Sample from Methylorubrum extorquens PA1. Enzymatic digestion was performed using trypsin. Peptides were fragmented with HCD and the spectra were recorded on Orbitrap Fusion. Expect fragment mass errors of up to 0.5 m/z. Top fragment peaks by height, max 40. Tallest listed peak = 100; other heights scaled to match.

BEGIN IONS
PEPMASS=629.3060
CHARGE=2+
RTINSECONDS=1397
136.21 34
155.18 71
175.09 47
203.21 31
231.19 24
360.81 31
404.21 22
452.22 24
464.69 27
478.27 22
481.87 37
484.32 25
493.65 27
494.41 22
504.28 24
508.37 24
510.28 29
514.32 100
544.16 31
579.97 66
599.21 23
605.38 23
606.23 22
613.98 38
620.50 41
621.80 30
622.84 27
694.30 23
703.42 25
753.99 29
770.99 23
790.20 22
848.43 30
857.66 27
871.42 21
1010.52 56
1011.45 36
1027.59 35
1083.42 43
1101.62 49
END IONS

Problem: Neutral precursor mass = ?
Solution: By the relation M = (m/z − 1.00728) × 2, M is 1256.597 Da.

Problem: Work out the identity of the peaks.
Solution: [(175.09, "y1"), (360.81, "y5++"), (404.21, "y6++"), (1027.59, "y8"), (514.32, "y8++"), (579.97, "y9++"), (231.19, "b2"), (1083.42, "b9"), (605.38, "y4-H2O"), (703.42, "y5-NH3"), (203.21, "a2"), (510.28, "a5"), (620.50, "precursor-H2O++"), (136.21, "Imm-Y")]

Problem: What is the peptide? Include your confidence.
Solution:
1. VMYGSPEYRR (99%)